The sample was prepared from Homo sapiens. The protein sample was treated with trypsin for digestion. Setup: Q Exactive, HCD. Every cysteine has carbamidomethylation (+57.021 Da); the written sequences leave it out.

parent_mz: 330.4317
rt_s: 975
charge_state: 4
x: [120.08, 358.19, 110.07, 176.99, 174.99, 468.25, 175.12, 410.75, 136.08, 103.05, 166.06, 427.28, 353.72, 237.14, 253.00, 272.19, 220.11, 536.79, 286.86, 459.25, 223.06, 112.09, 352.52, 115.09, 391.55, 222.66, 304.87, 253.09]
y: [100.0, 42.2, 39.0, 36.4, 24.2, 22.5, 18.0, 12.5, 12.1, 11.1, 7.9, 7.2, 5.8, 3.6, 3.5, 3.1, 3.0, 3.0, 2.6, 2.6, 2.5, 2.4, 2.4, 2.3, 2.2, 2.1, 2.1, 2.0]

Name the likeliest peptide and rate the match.
FVHDNYVIRR
How sure: 99%
Other possibilities: n/a

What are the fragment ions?
* 175.12 = y1 +R
* 222.66 = y3²⁺ +IR
* 272.19 = y4²⁺ +V
* 353.72 = y5²⁺ +Y
* 410.75 = y6²⁺ +N
* 468.25 = y7²⁺ +D
* 536.79 = y8²⁺ +H
* 358.19 = y8³⁺
* 427.28 = y3-NH3
* 459.25 = y7-H2O²⁺
* 237.14 = VH internal
* 253.09 = HD internal
* 110.07 = immonium H
* 112.09 = immonium R-NH3
* 120.08 = immonium F
* 136.08 = immonium Y

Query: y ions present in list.
y1, y3, y4, y5, y6, y7 and y8.